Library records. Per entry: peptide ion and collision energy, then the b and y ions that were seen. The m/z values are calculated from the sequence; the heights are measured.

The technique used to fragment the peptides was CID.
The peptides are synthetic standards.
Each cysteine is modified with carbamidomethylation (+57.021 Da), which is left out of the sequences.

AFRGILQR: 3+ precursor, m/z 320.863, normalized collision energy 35
175.119	7	y1
208.634	55	y3²⁺
219.113	5	b2
273.163	25	b5²⁺
293.687	14	y5²⁺
303.178	91	y2
329.705	16	b6²⁺
371.738	50	y6²⁺
375.214	5	b3
393.735	5	b7²⁺
416.262	100	y3
432.235	2	b4
445.272	57	y7²⁺
545.319	36	b5

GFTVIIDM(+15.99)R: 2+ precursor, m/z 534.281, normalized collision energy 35
175.119	5	y1
306.145	44	b3
322.154	23	y2
332.178	4	y5²⁺
381.713	1	y6²⁺
405.213	42	b4
432.236	3	y7²⁺
437.181	31	y3
505.771	31	y8²⁺
518.297	46	b5
550.265	71	y4
631.381	18	b6
663.349	100	y5
746.408	10	b7
762.418	44	y6
893.444	4	b8

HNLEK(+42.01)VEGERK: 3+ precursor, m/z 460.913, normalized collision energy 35
152.111	2	y2²⁺
245.143	16	y4²⁺
252.109	15	b2
303.214	29	y2
309.664	9	y5²⁺
332.674	71	b5²⁺
359.198	14	y6²⁺
365.193	8	b3
382.208	7	b6²⁺
432.257	6	y3
444.251	24	y7²⁺
446.730	6	b7²⁺
489.278	66	y4
494.236	21	b4
508.772	7	y8²⁺
539.762	3	b9²⁺
565.314	53	y9²⁺
617.812	10	b10²⁺
618.321	100	y5
622.336	70	y10²⁺
664.341	66	b5
717.389	24	y6
763.410	26	b6
887.495	2	y7
892.452	7	b7
949.474	2	b8
1078.516	1	b9

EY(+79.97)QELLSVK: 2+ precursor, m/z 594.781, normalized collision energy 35
246.181	34	y2
373.080	8	b2
408.745	13	y7²⁺
446.297	30	y4
501.138	17	b3
530.260	11	y8²⁺
559.381	100	y5
630.181	3	b4
688.424	2	y6
743.265	19	b5
816.483	5	y7
856.349	1	b6
943.381	32	b7
1042.449	58	b8
1059.512	2	y8

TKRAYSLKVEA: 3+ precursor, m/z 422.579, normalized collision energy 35
193.629	4	b3²⁺
219.098	9	y2
229.148	18	b4²⁺
230.150	5	b2
280.176	4	y5²⁺
310.679	36	b5²⁺
318.166	15	y3
323.692	11	y6²⁺
354.195	24	b6²⁺
386.251	11	b3
405.224	27	y7²⁺
410.737	96	b7²⁺
440.742	9	y8²⁺
446.261	35	y4
457.288	11	b4
474.785	82	b8²⁺
518.793	69	y9²⁺
524.319	100	b9²⁺
559.345	31	y5
582.840	69	y10²⁺
588.840	82	b10²⁺
620.352	18	b5
646.377	44	y6
707.383	7	b6
809.440	2	y7
820.468	15	b7

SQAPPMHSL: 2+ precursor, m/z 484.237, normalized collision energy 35
216.098	51	b2
287.135	50	b3
341.173	3	y6²⁺
356.193	4	y3
376.692	4	y7²⁺
384.188	2	b4
418.690	4	b8²⁺
440.721	1	y8²⁺
584.286	7	y5
612.281	3	b6
681.339	100	y6
749.340	1	b7
752.376	67	y7